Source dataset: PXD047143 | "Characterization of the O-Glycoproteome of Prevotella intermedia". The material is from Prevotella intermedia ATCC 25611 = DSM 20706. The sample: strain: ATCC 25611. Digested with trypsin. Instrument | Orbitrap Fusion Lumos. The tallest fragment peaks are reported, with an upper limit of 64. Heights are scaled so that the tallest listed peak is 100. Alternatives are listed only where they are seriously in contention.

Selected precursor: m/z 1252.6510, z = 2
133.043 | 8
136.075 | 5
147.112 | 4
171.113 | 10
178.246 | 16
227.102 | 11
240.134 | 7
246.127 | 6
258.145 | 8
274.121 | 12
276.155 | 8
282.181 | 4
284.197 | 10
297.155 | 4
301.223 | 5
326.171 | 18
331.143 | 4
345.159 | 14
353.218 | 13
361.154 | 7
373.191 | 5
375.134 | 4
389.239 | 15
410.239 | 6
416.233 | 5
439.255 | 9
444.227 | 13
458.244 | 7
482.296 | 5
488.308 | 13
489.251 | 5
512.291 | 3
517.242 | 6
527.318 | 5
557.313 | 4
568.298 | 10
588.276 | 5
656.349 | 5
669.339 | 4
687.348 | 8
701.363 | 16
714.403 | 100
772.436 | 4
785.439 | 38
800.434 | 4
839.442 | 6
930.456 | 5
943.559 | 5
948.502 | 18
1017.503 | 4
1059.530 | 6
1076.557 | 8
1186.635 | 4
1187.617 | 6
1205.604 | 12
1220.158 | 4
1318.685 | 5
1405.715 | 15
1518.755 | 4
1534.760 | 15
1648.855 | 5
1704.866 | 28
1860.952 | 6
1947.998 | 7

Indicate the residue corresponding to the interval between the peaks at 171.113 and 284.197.
Here the gap is 113.084, a match for leucine or isoleucine (L/I) with its residue mass of 113.084.

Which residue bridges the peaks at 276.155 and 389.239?
They sit 113.084 apart, and that matches leucine or isoleucine (L/I) (residue mass 113.084).

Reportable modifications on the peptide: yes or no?
Yes, specifically carbamidomethylation on C4.

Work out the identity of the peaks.
133.043 [immonium C(cam)], 136.075 [immonium Y], 147.112 [y1], 171.113 [b2], 227.102 [int(PE)], 246.127 [int(LC(+57.02)-CO)], 258.145 [y2-H2O], 274.121 [int(LC(+57.02))], 276.155 [y2], 284.197 [b3], 326.171 [int(PEV)], 345.159 [int(ALC(+57.02))], 361.154 [int(C(+57.02)LS)], 389.239 [y3], 416.233 [a4], 439.255 [int(PEVI)], 444.227 [b4], 458.244 [int(ALC(+57.02)L)], 488.308 [y4], 557.313 [b5], 568.298 [int(PEVIE)], 701.363 [b7], 714.403 [y6], 772.436 [a8], 785.439 [y7], 800.434 [b8], 839.442 [b9-H2O], 948.502 [y8], 1059.530 [y9-NH3], 1076.557 [y9], 1205.604 [y10], 1318.685 [y11], 1405.715 [y12], 1534.760 [y13], 1704.866 [y15], 1860.952 [y17], 1947.998 [y18]

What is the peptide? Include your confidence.
VALC(+57.02)LSGVGIESLEQYAPEVIEK
Estimated probability: 0.99
Could also be: none in contention

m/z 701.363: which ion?
m/z 701.363, ion b7, the first 7 residues (VALCLSG), charge 1+.

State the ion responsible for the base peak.
Identity of m/z 714.403: y6 - the last 6 residues (PEVIEK), charge 1+.

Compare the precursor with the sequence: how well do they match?
The computed m/z is 1252.6513; the error is therefore -0.2 ppm.